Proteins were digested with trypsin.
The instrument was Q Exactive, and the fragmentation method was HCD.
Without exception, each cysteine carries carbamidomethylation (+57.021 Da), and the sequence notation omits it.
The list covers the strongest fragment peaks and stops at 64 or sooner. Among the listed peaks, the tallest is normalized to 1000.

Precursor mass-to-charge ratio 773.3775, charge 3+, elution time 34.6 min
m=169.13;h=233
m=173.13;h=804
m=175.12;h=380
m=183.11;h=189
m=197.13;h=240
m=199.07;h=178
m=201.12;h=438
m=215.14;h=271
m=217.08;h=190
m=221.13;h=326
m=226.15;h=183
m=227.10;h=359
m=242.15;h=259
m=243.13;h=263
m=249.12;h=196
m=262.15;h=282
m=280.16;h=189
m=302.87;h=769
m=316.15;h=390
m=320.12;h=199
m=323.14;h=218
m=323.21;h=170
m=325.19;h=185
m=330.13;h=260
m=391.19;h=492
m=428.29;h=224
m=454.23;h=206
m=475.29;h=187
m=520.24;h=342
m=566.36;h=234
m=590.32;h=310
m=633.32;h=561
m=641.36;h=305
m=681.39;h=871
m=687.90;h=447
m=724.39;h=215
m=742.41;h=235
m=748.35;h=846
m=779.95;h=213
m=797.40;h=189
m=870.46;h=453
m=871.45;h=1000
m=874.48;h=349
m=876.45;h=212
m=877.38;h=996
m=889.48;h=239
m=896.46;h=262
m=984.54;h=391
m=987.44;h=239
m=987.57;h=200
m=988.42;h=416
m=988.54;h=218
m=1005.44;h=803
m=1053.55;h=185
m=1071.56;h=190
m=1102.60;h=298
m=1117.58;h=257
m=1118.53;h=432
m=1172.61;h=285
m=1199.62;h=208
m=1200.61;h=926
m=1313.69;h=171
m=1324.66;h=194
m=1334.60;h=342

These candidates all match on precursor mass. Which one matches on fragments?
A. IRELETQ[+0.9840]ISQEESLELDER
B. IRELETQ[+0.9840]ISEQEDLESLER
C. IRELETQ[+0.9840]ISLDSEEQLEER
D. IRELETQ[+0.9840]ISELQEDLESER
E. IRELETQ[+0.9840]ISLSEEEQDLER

(D)
b and y ions with a match: 8 for A, 10 for B, 7 for C, 16 for D and 7 for E.

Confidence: very likely, 90%
Identified fragments: 173.13 int(IS-CO), 175.12 y1, 183.11 int(IS-H2O), 199.07 int(SE-H2O), 201.12 int(IS), 215.14 int(EL-CO), 217.08 int(SE), 242.15 int(LQ), 243.13 int(EL), 391.19 y3, 520.24 y4, 633.32 y5, 641.36 b5, 724.39 b6-H2O, 742.41 b6, 748.35 y6, 871.45 b7, 877.38 y7, 984.54 b8, 987.44 y8-H2O, 988.42 y8-NH3, 1005.44 y8, 1053.55 b9-H2O, 1071.56 b9, 1118.53 y9, 1172.61 a10, 1200.61 b10, 1313.69 b11, 1334.60 y11